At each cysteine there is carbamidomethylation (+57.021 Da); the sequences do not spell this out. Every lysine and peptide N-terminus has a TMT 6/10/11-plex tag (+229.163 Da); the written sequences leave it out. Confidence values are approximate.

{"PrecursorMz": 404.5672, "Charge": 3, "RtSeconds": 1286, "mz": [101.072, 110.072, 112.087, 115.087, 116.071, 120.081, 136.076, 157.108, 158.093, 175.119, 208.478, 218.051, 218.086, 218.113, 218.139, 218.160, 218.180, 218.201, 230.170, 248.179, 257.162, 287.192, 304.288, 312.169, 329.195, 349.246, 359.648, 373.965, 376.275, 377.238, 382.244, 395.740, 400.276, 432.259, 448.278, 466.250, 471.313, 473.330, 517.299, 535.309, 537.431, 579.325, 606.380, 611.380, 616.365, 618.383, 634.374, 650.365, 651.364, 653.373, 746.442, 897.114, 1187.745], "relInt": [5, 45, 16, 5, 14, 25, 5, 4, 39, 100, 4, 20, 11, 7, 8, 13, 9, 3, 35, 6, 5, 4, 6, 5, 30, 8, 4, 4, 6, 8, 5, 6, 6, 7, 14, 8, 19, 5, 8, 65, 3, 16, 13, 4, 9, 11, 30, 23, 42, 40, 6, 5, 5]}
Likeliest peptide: GLAFQHPGR, probability 0.99
PTMs: only the fixed ones
Chemical formula: C52[13C]4H87N16[15N]O13
Precursor error: +2.0 ppm
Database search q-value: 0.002
Species: Rattus norvegicus
Order taken from the database: P7-G8
Peaks accounted for: y1 175.119, imm(H) 110.072, y1-17 158.093, whole tag 230.170, y3 329.195, imm(F) 120.081, b3 471.313, imm(R-17) 112.087, b4 618.383, y4 466.250, b2 400.276, b5 746.442, imm(Q) 101.072, y3-17 312.169, b1 287.192, y1-18 157.108

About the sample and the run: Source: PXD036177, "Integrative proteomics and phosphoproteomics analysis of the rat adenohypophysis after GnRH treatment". Sample origin: Rattus norvegicus. Sample details: material: adenohypophysis; multiplexed conditions: negative control and GnRH (gonadorelin) treated. The enzyme used for digestion was trypsin. The instrument was Q Exactive HF, and the fragmentation method was HCD.